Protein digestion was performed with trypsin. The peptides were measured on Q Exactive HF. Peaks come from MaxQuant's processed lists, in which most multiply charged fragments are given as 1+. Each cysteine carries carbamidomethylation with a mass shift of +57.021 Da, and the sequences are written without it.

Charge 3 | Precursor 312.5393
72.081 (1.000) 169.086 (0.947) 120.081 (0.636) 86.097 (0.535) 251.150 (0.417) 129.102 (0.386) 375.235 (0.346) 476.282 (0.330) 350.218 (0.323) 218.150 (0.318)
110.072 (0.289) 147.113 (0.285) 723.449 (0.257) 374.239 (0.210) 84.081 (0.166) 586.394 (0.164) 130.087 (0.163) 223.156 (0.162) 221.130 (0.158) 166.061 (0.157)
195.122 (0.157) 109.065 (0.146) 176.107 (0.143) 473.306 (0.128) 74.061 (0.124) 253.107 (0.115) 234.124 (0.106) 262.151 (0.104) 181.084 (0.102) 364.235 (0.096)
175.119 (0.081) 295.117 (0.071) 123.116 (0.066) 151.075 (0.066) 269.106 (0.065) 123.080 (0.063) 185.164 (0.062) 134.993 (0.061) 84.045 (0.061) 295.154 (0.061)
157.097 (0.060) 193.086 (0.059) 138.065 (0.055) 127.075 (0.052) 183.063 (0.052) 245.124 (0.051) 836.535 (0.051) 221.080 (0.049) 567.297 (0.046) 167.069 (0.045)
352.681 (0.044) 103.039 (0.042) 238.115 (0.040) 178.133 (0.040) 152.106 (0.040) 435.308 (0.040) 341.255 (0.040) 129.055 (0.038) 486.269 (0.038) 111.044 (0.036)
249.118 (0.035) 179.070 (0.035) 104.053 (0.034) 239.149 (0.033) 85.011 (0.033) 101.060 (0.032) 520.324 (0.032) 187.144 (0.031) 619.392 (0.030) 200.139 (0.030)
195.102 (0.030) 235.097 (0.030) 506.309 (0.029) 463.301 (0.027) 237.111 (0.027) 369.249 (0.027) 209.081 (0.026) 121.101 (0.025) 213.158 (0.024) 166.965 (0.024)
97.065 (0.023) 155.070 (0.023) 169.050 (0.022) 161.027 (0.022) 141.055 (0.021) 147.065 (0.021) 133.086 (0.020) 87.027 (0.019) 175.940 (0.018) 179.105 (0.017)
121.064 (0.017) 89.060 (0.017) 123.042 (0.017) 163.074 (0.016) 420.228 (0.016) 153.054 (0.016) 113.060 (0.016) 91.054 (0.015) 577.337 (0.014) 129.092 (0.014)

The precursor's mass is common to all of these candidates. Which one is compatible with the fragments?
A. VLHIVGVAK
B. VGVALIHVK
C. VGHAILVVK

VLHIVGVAK, choice A. Matching b and y ions: 12 for A, 4 for B and 4 for C.

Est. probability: 99%
What each peak is:
ion	m/z
immonium V	72.081
immonium L/I	86.097
y1-H2O	129.102
b3	350.218
y2	218.150
immonium H	110.072
y1	147.113
y7	723.449
y4	374.239
immonium K-NH3	84.081
y6	586.394
y1-NH3	130.087
y5	473.306
y1++	74.061
internal LHI	364.235
a2	185.164
y8	836.535
a4	435.308
b6	619.392
y2-H2O	200.139
b4	463.301
internal IVGV	369.249
b2	213.158